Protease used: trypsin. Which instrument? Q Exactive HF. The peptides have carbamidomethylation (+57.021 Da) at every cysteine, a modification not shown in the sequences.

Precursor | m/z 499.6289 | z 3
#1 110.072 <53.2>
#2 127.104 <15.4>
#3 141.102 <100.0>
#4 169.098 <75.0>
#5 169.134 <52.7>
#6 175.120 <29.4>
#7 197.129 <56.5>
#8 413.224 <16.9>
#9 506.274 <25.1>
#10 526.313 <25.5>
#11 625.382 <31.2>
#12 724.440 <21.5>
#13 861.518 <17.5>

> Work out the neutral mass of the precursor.
The calculation (m/z − 1.00728) × 3 returns 1495.865 Da.

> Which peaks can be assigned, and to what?
110.07 = immonium H, 141.10 = int(PA-CO), 169.10 = int(PA), 169.13 = a2, 175.12 = y1, 197.13 = b2, 413.22 = y3, 506.27 = int(PVTAH), 526.31 = y4, 625.38 = y5, 724.44 = y6, 861.52 = y7

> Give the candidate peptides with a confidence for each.
VPAPVTAHVVLTHR 0.99

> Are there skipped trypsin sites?
No, none.